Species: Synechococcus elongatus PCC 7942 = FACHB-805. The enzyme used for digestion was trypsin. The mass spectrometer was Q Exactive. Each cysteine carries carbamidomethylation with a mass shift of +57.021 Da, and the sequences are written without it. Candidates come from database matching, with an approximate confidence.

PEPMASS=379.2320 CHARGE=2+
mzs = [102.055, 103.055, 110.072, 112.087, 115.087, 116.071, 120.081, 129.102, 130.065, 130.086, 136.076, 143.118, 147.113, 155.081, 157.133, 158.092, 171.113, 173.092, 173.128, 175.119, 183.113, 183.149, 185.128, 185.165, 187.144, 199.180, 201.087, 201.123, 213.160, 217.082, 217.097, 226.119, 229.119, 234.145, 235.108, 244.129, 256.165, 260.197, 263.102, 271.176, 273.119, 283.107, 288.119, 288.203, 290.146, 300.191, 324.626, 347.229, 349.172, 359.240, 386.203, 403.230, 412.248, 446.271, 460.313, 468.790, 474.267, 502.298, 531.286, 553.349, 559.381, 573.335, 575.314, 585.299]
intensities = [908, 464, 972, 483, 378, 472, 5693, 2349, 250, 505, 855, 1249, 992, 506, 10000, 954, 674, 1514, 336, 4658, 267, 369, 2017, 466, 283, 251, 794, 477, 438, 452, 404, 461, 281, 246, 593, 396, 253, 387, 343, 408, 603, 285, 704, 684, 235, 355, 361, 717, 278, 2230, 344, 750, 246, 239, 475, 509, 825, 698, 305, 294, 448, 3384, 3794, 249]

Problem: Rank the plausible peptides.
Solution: AIAVLDR (95%)

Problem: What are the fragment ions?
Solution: 112.087 Imm-R-NH3 | 157.133 a2 | 158.092 y1-NH3 | 175.119 y1 | 185.128 b2 | 256.165 b3 | 273.119 y2-NH3 | 290.146 y2 | 386.203 y3-NH3 | 403.230 y3 | 502.298 y4 | 573.335 y5

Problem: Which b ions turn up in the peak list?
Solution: b2 and b3.